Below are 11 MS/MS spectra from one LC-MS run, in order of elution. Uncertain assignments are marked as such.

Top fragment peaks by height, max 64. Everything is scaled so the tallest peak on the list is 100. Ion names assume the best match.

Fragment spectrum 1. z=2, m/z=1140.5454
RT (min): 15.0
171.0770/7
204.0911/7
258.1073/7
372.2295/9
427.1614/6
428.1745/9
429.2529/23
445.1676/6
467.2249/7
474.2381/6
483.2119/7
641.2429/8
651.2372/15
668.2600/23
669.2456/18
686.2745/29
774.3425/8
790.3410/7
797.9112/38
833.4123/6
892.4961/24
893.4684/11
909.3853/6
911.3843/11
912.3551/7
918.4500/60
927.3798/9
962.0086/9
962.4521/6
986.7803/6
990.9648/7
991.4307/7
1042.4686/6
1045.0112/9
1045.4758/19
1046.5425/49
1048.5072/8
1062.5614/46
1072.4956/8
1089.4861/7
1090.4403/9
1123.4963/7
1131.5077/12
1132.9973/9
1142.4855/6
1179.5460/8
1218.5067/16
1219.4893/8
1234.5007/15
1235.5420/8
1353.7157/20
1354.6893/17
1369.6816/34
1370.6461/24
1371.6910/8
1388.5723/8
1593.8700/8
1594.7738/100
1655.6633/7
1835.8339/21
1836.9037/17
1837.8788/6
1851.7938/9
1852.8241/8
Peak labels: y4 = 372.23, y5 +G = 429.25, y10 = 892.50, y12 +P(ox)G = 1062.56, y15 +P(ox)GH = 1369.68, y18 +PGA = 1594.77, y18^2 = 797.91, y19^2 +A = 833.41, y21^2 +P(ox)G = 918.45, b5 = 445.17, b8 +P(ox)GA = 686.27, b11 +PGA = 911.38, b14 +P(ox)GH = 1218.51, b16 +P(ox)G = 1388.57, b21 = 1851.79, b5-H2O = 427.16, b8-H2O = 668.26, b8-NH3 = 669.25, int(P(ox)G) = 171.08, int(GSP(ox)) = 258.11, int(P(ox)GAPGA) = 467.22
Suggested sequence: GENGSP(ox)GAPGAP(ox)GHP(ox)GPP(ox)GPVGPAGK
Chance of being right: 0.35
Alternatives: something else (0.65)

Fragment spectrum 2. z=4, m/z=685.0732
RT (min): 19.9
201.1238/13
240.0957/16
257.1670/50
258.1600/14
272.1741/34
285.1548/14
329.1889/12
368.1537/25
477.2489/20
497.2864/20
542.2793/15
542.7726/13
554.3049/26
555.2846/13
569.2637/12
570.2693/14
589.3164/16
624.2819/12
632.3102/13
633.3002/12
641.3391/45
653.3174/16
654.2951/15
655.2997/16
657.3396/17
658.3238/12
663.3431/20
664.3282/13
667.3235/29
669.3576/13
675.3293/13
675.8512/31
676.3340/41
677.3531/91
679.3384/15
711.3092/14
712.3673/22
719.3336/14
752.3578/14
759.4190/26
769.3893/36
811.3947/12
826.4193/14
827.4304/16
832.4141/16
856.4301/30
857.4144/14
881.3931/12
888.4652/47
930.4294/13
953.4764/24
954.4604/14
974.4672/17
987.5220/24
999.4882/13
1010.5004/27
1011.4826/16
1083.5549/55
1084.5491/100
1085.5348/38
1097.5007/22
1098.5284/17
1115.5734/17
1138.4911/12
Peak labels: y2 +PR = 272.17, y3 +G = 329.19, y5 +PA = 497.29, y6 +G = 554.30, y7 +S = 641.34, y8 +A = 712.37, y9 +G = 769.39, y10 +S = 856.43, y11 +P = 953.48, y11^2 = 477.25, y12 +G = 1010.50, y16^2 = 719.33, y25^2 = 1138.49, b10 = 930.43, y9-NH3 = 752.36, y15-NH3^2 = 654.30
Suggested sequence: GFSGLQGP(ox)P(ox)GP(ox)P(ox)GSP(ox)GEQGPSGASGPAGPR
Chance of being right: 0.35
Alternatives: something else (0.65)

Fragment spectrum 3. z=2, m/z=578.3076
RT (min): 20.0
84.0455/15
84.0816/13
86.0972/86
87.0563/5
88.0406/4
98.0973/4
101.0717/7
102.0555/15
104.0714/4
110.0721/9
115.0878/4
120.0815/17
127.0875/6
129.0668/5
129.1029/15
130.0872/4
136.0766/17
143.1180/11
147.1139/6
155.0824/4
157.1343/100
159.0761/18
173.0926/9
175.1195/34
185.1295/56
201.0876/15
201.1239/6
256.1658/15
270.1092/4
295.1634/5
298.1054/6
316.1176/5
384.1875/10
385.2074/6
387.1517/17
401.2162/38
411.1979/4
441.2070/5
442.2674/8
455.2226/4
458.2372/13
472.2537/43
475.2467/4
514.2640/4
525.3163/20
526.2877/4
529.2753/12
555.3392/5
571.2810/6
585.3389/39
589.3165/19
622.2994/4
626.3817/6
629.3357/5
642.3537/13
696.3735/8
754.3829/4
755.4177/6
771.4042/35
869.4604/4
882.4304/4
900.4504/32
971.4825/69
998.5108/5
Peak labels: y1 +R = 175.12, y3 +PE = 401.22, y4 +A = 472.25, y5 +L = 585.34, y6 +E(cam) = 771.40, y7 +E = 900.45, y8 +A = 971.48, b2 +AI = 185.13, b3 +A = 256.17, b4 +E = 385.21, b5 +E(cam) = 571.28, y3-NH3 = 384.19, y4-NH3 = 455.22, y6-NH3 = 754.38, y7-H2O = 882.43, a2 = 157.13, int(AE-CO) = 173.09, int(AE) = 201.09, int(EE(cam)-H2O) = 298.11, int(EE(cam)) = 316.12, int(AEE(cam)) = 387.15, E-H2O immonium = 84.05, L/I immonium = 86.10, E immonium = 102.06
Suggested sequence: AIAEE(cam)LAPER
Chance of being right: 0.90
Alternatives: none close
Mods: carbamidomethylation on E5
Order taken from the database: A1-I2, P8-E9

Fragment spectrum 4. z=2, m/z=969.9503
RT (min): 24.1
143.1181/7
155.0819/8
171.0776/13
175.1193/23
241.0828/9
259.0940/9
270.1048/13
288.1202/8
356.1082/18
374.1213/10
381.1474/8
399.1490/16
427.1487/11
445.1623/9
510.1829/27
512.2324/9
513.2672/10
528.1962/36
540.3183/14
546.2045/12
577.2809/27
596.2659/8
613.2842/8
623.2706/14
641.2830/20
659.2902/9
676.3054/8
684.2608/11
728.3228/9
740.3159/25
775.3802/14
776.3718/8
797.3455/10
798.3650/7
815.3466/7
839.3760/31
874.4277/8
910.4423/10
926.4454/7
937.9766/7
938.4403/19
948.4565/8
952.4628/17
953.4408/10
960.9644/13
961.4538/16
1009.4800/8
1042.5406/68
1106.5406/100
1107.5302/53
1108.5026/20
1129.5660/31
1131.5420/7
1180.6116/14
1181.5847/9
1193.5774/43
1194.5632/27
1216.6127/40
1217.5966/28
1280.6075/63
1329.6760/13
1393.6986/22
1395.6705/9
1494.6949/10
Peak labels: y1 +R = 175.12, y5 = 577.28, y6 +M(diox) = 740.32, y7 +V = 839.38, y8 +V = 938.44, y9 +A = 1009.48, y10 +P = 1106.54, y11 +S = 1193.58, y12 +S = 1280.61, y13 +L = 1393.70, b2 +EE = 259.09, b3 +D = 374.12, b4 +A = 445.16, b5 +T = 546.20, b6 +L = 659.29, y7-CH4SO = 775.38, y10-CH4SO = 1042.54, y11-CH4SO = 1129.57, y12-CH4SO = 1216.61, b2-H2O = 241.08, b3-H2O = 356.11, b4-H2O = 427.15, b5-H2O = 528.20, b6-H2O = 641.28, b7-H2O = 728.32, b8-H2O = 815.35, b12-H2O = 1181.58, precursor-NH3^2 = 961.45, int(DAT) = 288.12
Suggested sequence: EEDATLSSPAVVM(diox)PTM(ox)GR
Chance of being right: 0.65
Alternatives: EEDATLSSPAVVM(diox)P(ox)TMGR (0.25)
The fragments leave the site open.

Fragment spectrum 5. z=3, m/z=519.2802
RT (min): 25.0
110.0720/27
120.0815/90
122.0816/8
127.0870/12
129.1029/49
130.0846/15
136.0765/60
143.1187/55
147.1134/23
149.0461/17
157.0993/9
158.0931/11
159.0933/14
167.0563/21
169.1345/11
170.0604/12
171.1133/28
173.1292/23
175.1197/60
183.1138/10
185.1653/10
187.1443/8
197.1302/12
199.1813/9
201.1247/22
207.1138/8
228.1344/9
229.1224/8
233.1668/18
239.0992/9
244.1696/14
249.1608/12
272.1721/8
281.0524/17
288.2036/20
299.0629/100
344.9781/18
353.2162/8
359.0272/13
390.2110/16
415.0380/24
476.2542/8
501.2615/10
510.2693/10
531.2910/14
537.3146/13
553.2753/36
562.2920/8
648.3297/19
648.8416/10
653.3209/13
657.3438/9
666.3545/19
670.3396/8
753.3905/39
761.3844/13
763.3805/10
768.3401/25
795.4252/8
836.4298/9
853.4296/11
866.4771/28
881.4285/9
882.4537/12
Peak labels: no ion series assigned
Suggested sequence: unidentified

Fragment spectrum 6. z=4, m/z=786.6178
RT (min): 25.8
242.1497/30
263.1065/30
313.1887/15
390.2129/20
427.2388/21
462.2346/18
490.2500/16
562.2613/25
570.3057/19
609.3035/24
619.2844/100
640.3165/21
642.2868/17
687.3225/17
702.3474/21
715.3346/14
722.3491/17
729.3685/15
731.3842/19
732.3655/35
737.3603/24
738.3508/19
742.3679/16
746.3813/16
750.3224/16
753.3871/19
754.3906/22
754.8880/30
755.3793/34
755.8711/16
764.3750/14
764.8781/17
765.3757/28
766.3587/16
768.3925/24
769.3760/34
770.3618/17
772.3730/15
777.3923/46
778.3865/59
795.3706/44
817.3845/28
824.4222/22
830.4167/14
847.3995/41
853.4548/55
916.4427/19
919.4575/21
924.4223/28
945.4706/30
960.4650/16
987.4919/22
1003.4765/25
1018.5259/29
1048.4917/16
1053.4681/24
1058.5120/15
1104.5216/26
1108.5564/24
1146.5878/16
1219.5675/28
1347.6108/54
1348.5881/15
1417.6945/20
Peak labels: y4 = 390.21, y6 +GD = 562.26, y7 +G = 619.28, y8 +L = 732.37, y9 +D = 847.40, y10 +L = 960.47, y12 +GS = 1104.52, y13 +N(deam) = 1219.57, y15^2 +PG = 687.32, b2 +LQ = 242.15, b3 +A = 313.19, b15^2 = 755.87, y8-NH3 = 715.33
Suggested sequence: LQAALDDEEAGGRP(ox)AMEPGN(deam)GSLDLGGDSAGR
Chance of being right: 0.35
Alternatives: LQAALDDEEAGGRPAM(ox)EPGN(deam)GSLDLGGDSAGR (0.30); LQAALDDEEAGGRPAMEP(ox)GN(deam)GSLDLGGDSAGR (0.15); something else (0.20)
The fragments leave the site open.

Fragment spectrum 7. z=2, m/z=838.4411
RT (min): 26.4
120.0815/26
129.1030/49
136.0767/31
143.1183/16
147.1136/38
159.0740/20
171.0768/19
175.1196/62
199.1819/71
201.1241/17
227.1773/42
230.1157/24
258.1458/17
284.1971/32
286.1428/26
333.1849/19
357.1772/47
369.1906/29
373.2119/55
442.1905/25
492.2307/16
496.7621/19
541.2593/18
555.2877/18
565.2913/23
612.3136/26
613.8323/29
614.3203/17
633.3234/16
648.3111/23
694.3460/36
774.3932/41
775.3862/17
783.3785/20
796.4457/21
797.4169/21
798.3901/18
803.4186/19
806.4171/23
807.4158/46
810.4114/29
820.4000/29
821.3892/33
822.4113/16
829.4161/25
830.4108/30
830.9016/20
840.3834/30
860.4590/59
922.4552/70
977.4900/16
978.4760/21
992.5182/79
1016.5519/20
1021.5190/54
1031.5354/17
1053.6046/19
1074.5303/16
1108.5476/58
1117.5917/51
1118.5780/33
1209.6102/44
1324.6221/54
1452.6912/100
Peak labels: y1 +K = 147.11, y3 +PE = 373.21, y5 +M(ox)L = 633.32, y7 +GI = 803.42, y8 +G = 860.46, y9 +K(fo) = 1016.55, y10 +T = 1117.59, b2 +SA = 159.07, b3 +A = 230.12, y1-H2O = 129.10, y2-H2O = 258.15, y10-CH4SO = 1053.60, b5-H2O = 442.19, b6-H2O = 541.26, b8-H2O = 798.39, precursor-H2O^2 = 829.42
Suggested sequence: SAAETVTK(fo)GGIM(ox)LPEK
Chance of being right: 0.90
Alternatives: none close
Mods: formylation on K8 and oxidation on M12
Order taken from the database: S1-A2, E4-V6, G10-I11, M12-L13, P14-E15

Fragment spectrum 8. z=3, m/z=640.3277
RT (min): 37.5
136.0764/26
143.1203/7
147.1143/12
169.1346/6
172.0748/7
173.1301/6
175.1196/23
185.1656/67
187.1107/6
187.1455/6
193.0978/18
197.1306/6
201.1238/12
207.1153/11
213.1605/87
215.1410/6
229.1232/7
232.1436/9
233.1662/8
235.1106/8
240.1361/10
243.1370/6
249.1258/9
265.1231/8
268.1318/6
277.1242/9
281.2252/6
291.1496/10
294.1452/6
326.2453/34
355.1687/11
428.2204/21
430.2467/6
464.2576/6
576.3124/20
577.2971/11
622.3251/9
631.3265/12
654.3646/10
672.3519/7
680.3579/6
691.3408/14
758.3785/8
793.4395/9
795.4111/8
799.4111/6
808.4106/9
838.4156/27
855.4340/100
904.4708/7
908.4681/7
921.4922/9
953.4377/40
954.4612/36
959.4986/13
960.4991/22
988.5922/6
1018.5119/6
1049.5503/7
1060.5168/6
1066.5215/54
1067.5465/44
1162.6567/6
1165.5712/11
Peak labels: y1 +K = 147.11, y5 = 680.36, y6 +L = 793.44, y7 +Q = 921.49, y8 +Q = 1049.55, y9 +L = 1162.66, b2 +FS = 235.11, y7-NH3 = 904.47, a2 = 207.12, Y immonium = 136.08
Suggested sequence: FSTEYELQQLEQ(deam)FKK
Chance of being right: 0.45
Alternatives: something else (0.55)

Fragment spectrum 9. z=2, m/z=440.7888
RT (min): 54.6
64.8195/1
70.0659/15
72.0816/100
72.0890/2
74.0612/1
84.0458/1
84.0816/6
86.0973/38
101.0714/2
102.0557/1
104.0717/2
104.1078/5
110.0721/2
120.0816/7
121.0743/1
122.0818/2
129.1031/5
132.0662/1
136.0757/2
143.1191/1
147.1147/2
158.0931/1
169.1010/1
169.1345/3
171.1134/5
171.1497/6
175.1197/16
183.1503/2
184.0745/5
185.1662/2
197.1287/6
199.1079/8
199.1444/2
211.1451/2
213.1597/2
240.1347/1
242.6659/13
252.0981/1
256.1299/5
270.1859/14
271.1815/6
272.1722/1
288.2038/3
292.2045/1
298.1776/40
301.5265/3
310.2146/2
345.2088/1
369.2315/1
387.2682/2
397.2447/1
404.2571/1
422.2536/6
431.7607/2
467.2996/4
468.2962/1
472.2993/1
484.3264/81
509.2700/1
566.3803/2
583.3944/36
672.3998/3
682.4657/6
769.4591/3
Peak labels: y1 +R = 175.12, y2 +I = 288.20, y3 +V = 387.27, y4 +P = 484.33, y4^2 = 242.67, y5 +V = 583.39, y5^2 = 292.20, y6 +V = 682.47, b2 +(fo)-GL = 199.11, b3 +V = 298.18, b4 +V = 397.24, y1-NH3 = 158.09, y2-NH3 = 271.18, y4-NH3 = 467.30, a2 = 171.11, a3 = 270.19, int(VP-CO) = 169.13, int(VV-CO) = 171.15, int(LV-CO) = 185.17, int(VP) = 197.13, int(VV) = 199.14, int(LV) = 213.16, int(PVI) = 310.21, P immonium = 70.07, V immonium = 72.08, L/I immonium = 86.10
Suggested sequence: (fo)-GLVVPVIR
Chance of being right: 0.90
Alternatives: none close
Mods: formylation on the N-terminus
Order taken from the database: G1-L2

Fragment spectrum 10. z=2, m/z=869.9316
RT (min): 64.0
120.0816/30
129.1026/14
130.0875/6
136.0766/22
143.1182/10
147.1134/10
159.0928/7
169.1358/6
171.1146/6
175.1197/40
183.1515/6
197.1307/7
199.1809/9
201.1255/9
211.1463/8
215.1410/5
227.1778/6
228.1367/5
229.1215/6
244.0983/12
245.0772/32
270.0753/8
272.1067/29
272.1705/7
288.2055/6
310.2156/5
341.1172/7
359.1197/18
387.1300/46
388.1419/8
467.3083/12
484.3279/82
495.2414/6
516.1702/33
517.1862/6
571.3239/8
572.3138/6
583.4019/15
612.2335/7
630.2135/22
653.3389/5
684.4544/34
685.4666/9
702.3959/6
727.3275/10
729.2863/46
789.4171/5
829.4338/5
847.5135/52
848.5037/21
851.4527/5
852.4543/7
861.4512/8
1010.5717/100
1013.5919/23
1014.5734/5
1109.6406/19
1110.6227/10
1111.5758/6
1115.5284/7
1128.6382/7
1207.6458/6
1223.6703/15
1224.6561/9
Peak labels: y1 +R = 175.12, y4 +PLV = 484.33, y5 +V = 583.40, y7 +YT = 847.51, y8 +Y = 1010.57, y9 +V = 1109.64, y10 +N = 1223.67, b2 +(fo)-GW = 272.11, b3 +D = 387.13, b4 +E = 516.17, b5 +N = 630.21, b6 +V = 729.29, int(VP-CO) = 169.14, int(PL-CO) = 183.15, int(VP) = 197.13, int(TV) = 201.13, int(PL) = 211.15, int(DE) = 245.08, int(VPL) = 310.22, int(DEN) = 359.12, Y immonium = 136.08, W immonium = 159.09
Suggested sequence: (fo)-GWDENVYYTVPLVR
Chance of being right: 0.90
Alternatives: none close
Mods: formylation on the N-terminus
Order taken from the database: G1-W2, Y8-T9, P11-V13

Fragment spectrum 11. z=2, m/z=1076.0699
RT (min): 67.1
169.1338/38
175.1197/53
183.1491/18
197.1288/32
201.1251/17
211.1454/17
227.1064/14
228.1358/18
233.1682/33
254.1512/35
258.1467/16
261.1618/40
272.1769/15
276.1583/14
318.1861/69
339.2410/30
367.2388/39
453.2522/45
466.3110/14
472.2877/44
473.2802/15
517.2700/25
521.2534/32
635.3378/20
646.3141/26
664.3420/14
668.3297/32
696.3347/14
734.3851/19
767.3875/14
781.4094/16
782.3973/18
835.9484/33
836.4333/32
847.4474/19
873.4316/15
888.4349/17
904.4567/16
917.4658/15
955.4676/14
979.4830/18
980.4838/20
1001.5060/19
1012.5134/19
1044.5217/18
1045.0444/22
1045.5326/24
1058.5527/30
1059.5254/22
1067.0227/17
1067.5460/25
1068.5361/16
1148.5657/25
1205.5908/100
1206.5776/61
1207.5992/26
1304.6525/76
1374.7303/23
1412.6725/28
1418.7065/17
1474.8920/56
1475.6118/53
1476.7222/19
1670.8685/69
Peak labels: y5 = 521.25, y6 +F = 668.33, y7 +L = 781.41, y11 = 1148.57, y12 +G = 1205.59, y13 +V = 1304.65, y17 = 1670.87, y17^2 = 835.95, y18^2 +Y = 917.47, b2 +IF = 261.16, b3 +G = 318.19, b7 = 734.39, y2-NH3 = 201.13, y10-H2O^2 = 517.27, a2 = 233.17, precursor-NH3^2 = 1067.55, int(PVG) = 254.15, int(PVGI) = 367.24
Suggested sequence: IFGYPVGIVGN(-nh3)NGVLFSESAK
Chance of being right: 0.35
Alternatives: IFGYPVGIVGNN(-nh3)GVLFSESAK (0.35); something else (0.30)
The fragments leave the site open.

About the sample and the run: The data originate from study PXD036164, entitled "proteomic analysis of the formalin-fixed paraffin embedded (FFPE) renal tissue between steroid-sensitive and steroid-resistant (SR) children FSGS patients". The sample analysed here came from Homo sapiens. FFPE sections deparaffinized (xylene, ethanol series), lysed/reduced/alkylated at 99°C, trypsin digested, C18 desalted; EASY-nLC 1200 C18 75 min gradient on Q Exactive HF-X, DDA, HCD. Sample conditions: material: kidney biopsy, formalin-fixed paraffin-embedded; clinical group: focal segmental glomerulosclerosis (children). Digestion enzyme: trypsin. Tandem mass spectra were obtained by HCD.